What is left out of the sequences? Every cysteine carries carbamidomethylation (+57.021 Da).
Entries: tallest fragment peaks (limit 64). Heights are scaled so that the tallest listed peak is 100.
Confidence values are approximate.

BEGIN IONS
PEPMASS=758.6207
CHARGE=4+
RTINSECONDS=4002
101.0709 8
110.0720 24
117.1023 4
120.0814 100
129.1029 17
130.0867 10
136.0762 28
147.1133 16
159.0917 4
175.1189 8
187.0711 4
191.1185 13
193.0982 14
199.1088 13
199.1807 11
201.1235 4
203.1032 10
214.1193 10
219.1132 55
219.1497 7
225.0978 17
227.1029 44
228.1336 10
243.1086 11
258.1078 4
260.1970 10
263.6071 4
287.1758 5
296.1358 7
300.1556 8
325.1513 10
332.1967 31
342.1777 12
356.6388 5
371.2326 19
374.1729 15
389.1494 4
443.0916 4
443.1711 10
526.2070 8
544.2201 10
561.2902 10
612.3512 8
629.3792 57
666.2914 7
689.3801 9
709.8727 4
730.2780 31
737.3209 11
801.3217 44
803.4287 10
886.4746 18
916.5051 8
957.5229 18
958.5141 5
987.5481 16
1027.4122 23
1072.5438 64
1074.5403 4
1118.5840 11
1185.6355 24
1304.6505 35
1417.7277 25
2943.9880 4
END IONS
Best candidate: HSAM(+15.99)TADAPEFVQNVLGEMALNKGDELK
Assignment confidence: firm
Mods: oxidation on M4; Monoisotopic mass: 3030.4427 Da; Error: +3.6 ppm; Intensity explained: 60%; Cleavages seen: 17 of 27; Measured neutral mass: 3030.454 Da; Residues the ladder does not order: H1-S2, A6-D7, P9-E10, F11-V15, G17-E18, G24-E26
What each peak is: 101.07 (imm(Q)), 110.07 (imm(H)), 120.08 (imm(F)), 129.10 (y1-H2O), 130.09 (y1-NH3), 147.11 (y1), 187.07 (internal-AD), 199.11 (internal-PE-CO), 214.12 (internal-NV), 225.10 (b2), 227.10 (internal-PE), 228.13 (internal-VQ), 243.11 (internal-QN), 258.11 (internal-ADA), 260.20 (y2), 263.61 (b5-H2O²⁺), 296.14 (b3), 300.16 (internal-LGE), 342.18 (internal-VQN), 356.64 (b7-H2O²⁺), 371.23 (y3-H2O), 374.17 (internal-PEF), 389.15 (internal-GEMA), 443.17 (b4), 526.21 (b5-H2O), 544.22 (b5), 561.29 (y5), 689.38 (y6), 730.28 (b7), 737.32 (b8-CH4SO), 801.32 (b8), 803.43 (y7), 916.51 (y8), 987.55 (y9), 1027.41 (b10), 1118.58 (y10), 1304.65 (y12), 1417.73 (y13)
Looks chimeric with: FALIDAEQPPFIR (2+), giving 175.12 (y1), 219.11 (b2), 332.20 (b3), 629.38 (y5), 886.47 (y7), 1072.54 (y9)

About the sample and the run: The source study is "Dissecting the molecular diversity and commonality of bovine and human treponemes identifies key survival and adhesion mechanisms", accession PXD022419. Sample conditions: material: cell pellet. The protein sample was treated with trypsin for digestion. The mass spectrometer used for acquisition was Q Exactive.